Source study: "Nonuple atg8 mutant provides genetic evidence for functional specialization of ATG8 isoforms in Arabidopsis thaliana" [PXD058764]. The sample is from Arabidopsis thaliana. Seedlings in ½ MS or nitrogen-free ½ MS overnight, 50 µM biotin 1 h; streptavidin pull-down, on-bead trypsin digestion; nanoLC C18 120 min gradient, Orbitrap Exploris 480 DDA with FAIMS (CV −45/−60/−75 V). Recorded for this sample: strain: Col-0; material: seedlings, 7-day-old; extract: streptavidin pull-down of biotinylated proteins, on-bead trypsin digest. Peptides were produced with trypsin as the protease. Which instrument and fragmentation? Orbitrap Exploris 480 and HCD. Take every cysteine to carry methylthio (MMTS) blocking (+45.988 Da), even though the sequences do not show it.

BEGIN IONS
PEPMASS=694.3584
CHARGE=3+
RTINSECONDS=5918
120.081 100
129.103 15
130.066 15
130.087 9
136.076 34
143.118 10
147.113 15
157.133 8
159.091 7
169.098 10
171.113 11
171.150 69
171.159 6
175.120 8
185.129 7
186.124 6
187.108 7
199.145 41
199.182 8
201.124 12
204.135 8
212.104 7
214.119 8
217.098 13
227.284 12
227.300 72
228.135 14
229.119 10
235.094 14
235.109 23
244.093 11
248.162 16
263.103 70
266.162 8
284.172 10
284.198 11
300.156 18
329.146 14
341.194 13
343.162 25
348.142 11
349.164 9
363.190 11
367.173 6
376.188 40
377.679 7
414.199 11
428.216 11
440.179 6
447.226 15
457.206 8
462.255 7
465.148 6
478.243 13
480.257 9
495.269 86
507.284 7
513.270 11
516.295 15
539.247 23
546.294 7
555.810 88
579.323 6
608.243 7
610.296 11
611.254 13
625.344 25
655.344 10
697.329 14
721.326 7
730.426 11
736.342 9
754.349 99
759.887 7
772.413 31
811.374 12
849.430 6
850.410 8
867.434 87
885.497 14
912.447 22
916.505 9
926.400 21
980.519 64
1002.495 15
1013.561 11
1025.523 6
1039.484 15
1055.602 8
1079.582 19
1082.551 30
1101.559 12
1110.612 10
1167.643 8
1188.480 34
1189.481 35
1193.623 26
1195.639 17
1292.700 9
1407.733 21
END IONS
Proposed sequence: FDLAVQDVNVLLGSDPNHK - 99%
Mods: none
Formula: C92H145N25O30
Intensity explained: 53%
Bond coverage: 16 of 18
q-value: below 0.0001
Neutral mass: 2080.053 Da
Residues the ladder does not order: F1-D2, P16-N17
Ion assignments:
Imm-F: 120.081
y7: 754.349
y8: 867.434
y4: 495.269
b2: 263.103
y9: 980.519
b3: 376.188
y11: 1193.623
VQD internal: 343.162
a2: 235.109
y13: 1407.733
y10: 1079.582
DLA internal: 300.156
b4: 447.226
y1: 147.113
y1-H2O: 129.103
b9: 1002.495
DVN internal: 329.146
y6: 697.329
VQ internal: 228.135
y4-NH3: 478.243
b10: 1101.559
DL-CO internal: 201.124
LAV internal: 284.198
y5: 610.296
QD internal: 244.093
AV internal: 171.113
AVQD internal: 414.199
DVNV internal: 428.216
y2: 284.172
AV-CO internal: 143.118
DL internal: 229.119
y7-H2O: 736.342
y12: 1292.700
y1-NH3: 130.087
y6^2: 349.164
QDVN internal: 457.206
y2-H2O: 266.162
LA-CO internal: 157.133
VN internal: 214.119
y8-NH3: 850.410
y14-NH3^2: 759.887
y7^2: 377.679
b5: 546.294
PN internal: 212.104
LA internal: 185.129
y8-H2O: 849.430
VN-CO internal: 186.124